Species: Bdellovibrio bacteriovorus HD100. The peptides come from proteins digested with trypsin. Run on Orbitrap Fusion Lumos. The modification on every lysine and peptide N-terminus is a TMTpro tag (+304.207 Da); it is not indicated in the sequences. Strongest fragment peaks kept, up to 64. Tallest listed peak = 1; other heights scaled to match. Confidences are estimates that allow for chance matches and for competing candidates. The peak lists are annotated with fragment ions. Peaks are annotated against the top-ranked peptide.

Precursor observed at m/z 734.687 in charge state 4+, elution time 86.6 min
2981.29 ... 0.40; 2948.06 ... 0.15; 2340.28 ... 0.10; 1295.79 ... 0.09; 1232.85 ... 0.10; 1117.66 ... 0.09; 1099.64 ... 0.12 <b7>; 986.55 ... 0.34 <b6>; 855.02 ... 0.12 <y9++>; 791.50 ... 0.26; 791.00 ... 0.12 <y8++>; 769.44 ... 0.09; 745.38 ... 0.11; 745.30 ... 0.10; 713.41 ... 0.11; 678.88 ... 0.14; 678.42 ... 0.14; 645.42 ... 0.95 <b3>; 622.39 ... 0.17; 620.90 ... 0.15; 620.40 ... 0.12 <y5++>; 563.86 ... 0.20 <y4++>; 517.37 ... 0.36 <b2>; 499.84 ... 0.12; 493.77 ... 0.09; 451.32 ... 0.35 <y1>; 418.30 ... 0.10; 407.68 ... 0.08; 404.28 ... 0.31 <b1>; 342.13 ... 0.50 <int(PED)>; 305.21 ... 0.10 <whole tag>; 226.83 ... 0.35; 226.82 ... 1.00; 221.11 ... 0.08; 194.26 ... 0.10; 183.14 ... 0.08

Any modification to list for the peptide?
No, there is none to report.

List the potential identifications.
VIQPEDLQQILDLENKK, 0.99

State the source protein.
N-acetyltransferase domain-containing protein (Bd0206, Q6MR88), residues 7 to 23.

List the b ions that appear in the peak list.
b1, b2, b3, b6 and b7.